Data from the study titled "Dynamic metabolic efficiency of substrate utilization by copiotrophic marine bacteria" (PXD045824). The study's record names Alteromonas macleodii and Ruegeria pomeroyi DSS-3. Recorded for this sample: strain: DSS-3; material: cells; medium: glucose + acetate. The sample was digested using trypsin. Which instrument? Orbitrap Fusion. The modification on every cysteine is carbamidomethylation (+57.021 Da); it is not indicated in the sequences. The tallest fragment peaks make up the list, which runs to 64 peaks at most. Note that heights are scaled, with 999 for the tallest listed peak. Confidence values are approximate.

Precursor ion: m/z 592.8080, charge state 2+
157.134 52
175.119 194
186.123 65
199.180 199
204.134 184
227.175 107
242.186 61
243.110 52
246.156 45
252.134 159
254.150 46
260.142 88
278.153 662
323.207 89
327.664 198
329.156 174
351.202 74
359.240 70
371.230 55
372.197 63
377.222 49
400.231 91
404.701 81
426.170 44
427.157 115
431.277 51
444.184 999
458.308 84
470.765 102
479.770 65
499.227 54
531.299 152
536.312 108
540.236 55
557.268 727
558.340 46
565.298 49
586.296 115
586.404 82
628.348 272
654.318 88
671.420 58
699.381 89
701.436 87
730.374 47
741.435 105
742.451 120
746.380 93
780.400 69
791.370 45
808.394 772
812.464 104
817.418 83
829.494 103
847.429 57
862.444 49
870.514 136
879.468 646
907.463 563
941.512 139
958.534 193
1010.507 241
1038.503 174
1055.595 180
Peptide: RGDDLPPGVMK, secure, 99%
Molecular formula: C50H85N15O16S
Monoisotopic mass: 1183.6019 Da
Backbone bonds with an ion: 7 of 10
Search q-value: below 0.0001
Observed mass: 1183.601 Da
Fragment ions: 278.153 (y2); 377.222 (y3); 531.299 (y5); 628.348 (y6); 741.435 (y7); 329.156 (b3); 444.184 (b4); 557.268 (b5); 654.318 (b6); 327.664 (b6^2+); 808.394 (b8); 404.701 (b8^2+); 907.463 (b9); 1038.503 (b10); 260.142 (y2-H2O); 426.170 (b4-H2O); 427.157 (b4-NH3); 540.236 (b5-NH3); 791.370 (b8-NH3); 780.400 (a8); 879.468 (a9); 1010.507 (a10); 252.134 (int. PPG); 254.150 (int. PGV); 351.202 (int. PPGV)
Another precursor seems to contribute: LKEIIGEPAGR (2+, m/z 591.85): 175.119 (y1); 242.186 (b2); 371.230 (b3); 400.231 (y4); 586.296 (y6); 699.381 (y7); 812.464 (y8)